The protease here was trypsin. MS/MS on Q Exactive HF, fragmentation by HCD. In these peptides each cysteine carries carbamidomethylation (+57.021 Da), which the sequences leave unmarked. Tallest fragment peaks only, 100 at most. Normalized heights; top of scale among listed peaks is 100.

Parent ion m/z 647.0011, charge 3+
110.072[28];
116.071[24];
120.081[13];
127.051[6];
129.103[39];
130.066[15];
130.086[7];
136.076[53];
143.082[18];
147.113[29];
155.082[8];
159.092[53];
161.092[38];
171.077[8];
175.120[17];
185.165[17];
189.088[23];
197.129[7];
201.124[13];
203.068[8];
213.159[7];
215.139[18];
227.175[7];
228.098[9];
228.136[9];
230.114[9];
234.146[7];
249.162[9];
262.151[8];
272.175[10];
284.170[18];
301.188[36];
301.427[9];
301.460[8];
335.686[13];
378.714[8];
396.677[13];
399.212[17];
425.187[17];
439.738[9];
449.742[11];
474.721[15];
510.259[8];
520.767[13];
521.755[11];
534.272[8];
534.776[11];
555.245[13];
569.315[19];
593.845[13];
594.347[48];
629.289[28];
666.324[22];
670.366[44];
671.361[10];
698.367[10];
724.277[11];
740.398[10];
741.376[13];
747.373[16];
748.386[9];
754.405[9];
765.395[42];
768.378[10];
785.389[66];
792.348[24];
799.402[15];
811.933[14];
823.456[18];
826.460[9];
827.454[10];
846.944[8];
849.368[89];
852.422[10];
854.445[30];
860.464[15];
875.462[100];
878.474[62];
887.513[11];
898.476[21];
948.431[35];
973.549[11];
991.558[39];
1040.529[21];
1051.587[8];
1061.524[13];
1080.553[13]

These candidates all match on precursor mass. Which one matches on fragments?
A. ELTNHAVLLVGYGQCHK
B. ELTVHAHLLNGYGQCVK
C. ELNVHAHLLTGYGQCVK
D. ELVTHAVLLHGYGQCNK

Option: A; peptide: ELTNHAVLLVGYGQCHK.

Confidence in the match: confident
What each peak is:
ion	m/z
immonium H	110.072
y1-H2O	129.103
y1-NH3	130.086
immonium Y	136.076
y1	147.113
a2	215.139
y2	284.170
y6^2+	396.677
y7^2+	425.187
b8^2+	439.738
y8^2+	474.721
y4-NH3	555.245
y5	629.289
b6	666.324
y13^2+	741.376
b7-H2O	747.373
b14^2+	748.386
b7	765.395
y6	792.348
y7	849.368
b8-H2O	860.464
b8	878.474
y8	948.431
b9-H2O	973.549
b9	991.558
y9	1061.524